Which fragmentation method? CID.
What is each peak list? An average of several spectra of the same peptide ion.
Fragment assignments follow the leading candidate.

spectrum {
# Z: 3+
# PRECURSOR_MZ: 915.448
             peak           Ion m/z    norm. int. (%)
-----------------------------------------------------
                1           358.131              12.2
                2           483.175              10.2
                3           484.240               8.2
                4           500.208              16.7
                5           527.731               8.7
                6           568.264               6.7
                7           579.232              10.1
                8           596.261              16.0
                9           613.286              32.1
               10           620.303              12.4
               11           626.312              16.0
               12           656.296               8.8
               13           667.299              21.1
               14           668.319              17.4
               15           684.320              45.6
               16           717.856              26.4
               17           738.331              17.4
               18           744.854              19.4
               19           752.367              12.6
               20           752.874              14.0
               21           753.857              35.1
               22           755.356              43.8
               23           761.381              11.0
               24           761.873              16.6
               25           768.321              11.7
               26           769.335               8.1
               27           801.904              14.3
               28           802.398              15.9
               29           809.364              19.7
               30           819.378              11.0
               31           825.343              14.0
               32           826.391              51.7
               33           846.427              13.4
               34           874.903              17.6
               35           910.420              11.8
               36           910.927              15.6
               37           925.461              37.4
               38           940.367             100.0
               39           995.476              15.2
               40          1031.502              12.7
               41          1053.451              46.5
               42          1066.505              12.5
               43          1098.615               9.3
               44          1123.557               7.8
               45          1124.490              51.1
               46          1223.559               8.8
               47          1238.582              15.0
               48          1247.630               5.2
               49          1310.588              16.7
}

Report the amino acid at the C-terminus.
Arginine (R).

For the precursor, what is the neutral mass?
Evaluating 3 × (m/z − 1.00728) gives 2743.322 Da.

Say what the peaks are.
b3 = 358.13, b5-NH3 = 483.18, b5 = 500.21, b6-NH3 = 596.26, b6 = 613.29, b7-NH3 = 667.30, b7 = 684.32, b8-NH3 = 738.33, y14-H2O(2+) = 744.85, y14(2+) = 753.86, b8 = 755.36, y6 = 768.32, y6 M+1 = 769.34, b9-NH3 = 809.36, y7 = 825.34, b9 = 826.39, y16(2+) = 874.90, y17(2+) = 910.42, y17(2+) M+1 = 910.93, b10 = 925.46, y8 = 940.37, y19(2+) = 995.48, y9 = 1053.45, y21(2+) = 1066.51, y10 = 1124.49, y11 = 1223.56, b13 = 1238.58, y12 = 1310.59

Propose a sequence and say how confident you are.
NNEAALAAAVANQPVSVAIN(deam)GEDMAFR
How sure: near certain

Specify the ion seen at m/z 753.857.
The ion y14(2+) accounts for m/z 753.857: the last 14 residues (PVSVAINGEDMAFR), charge 2+.

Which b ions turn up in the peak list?
b3, b5, b6, b7, b8, b9, b10 and b13.